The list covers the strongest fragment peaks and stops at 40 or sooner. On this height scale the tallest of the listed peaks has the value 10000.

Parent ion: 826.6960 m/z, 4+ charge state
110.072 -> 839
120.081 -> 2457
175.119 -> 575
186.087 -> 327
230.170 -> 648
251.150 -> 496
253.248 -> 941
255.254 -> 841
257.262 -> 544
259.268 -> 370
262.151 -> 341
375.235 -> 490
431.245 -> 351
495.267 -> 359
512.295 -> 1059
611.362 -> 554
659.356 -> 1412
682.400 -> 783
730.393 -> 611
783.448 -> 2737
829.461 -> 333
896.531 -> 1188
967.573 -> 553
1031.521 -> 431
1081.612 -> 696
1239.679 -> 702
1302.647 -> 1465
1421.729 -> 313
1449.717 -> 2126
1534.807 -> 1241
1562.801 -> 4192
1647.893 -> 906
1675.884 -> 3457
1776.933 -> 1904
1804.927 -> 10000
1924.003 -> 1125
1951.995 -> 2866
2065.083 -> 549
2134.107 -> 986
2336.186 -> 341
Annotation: 175.119 -> y1, 262.151 -> y2, 375.235 -> y3, 512.295 -> y4, 611.362 -> y5, 682.400 -> y6, 783.448 -> y7, 896.531 -> y8, 967.573 -> y9, 1081.612 -> y10, 1239.679 -> y12, 431.245 -> b2, 659.356 -> b4, 730.393 -> b5, 829.461 -> b6, 1031.521 -> b8, 1302.647 -> b10, 1449.717 -> b11, 1562.801 -> b12, 1675.884 -> b13, 1804.927 -> b14, 1951.995 -> b15, 2065.083 -> b16, 495.267 -> y4-NH3, 2134.107 -> b17-H2O, 1421.729 -> a11, 1534.807 -> a12, 1647.893 -> a13, 1776.933 -> a14, 1924.003 -> a15, 186.087 -> internal AN, 251.150 -> internal HL, 110.072 -> immonium H, 120.081 -> immonium F, 230.170 -> cleaved tag
Call: [+229.1629]-NSIDAVSDRDFLLEFLSANAITAVHLSR
How sure: 99%
Chemical formula: C143[13C]4H236N39[15N]O46
Calculated mass: 3302.7462 Da
Precursor error: +2.6 ppm
Matched intensity: 94%
Backbone bonds with an ion: 22 of 27
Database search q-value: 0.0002
Neutral mass: 3302.755 Da
Stretches of unproven order: N1-S2, I3-D4, S7-D8, R9-D10, S17-A18

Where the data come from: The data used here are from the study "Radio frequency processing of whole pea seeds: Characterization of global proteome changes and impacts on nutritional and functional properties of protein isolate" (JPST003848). The material is from Lathyrus oleraceus subsp. oleraceus. The sample: material: seed protein isolate. The protease used was trypsin. The mass spectrometer was Q Exactive.